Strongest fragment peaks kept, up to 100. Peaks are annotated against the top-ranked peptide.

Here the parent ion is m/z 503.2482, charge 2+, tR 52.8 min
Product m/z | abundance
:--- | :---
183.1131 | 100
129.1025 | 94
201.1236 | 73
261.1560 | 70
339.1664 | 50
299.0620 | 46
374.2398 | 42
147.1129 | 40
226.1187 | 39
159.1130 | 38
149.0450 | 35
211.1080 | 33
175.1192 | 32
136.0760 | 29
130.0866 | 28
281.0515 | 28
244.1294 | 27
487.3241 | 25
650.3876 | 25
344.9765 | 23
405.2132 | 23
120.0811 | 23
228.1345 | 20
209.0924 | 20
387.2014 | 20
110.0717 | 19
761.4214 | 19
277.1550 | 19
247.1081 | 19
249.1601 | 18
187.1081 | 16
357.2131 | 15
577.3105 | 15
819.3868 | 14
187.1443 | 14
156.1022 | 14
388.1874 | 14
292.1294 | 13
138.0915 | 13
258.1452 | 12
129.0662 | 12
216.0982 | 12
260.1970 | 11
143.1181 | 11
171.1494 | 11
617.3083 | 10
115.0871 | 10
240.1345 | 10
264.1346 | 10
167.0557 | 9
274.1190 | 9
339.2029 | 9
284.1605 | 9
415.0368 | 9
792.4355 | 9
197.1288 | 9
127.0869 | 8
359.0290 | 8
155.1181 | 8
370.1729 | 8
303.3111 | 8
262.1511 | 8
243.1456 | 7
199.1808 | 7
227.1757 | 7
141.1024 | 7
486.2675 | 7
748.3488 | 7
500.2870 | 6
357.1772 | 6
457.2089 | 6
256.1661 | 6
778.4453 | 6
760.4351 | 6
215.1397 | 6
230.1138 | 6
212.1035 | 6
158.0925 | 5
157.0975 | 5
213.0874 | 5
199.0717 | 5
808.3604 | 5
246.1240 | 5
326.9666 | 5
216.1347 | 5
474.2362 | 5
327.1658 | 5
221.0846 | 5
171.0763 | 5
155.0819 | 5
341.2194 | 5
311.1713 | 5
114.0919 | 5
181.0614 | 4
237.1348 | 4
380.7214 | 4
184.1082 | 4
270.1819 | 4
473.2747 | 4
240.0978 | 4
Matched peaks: 175.1192 [y1]; 387.2014 [y3]; 486.2675 [y4]; 617.3083 [y5]; 748.3488 [y6]; 819.3868 [y7]; 187.1081 [b2]; 258.1452 [b3]; 158.0925 [y1-NH3]; 370.1729 [y3-NH3]; 240.1345 [b3-H2O]; 159.1130 [a2]
Peptide call: SVAMMVPDR - probable, 90%
Modified residues: none
Formula: C41H72N12O13S2
Precursor mass error: +3.5 ppm
From protein: Dynein axonemal heavy chain 5 (Dnah5, Q8VHE6)
Protein's organism: Mus musculus
Observed mass: 1004.482 Da

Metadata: Source organism: Mus musculus. Conditions of this sample: strain: C57BL/6J; material: isolated lung alveolar type 2 cells; genotype: wild type (WT/CreERT). Enzyme: trypsin. Instrument: Q Exactive HF; fragmentation: HCD.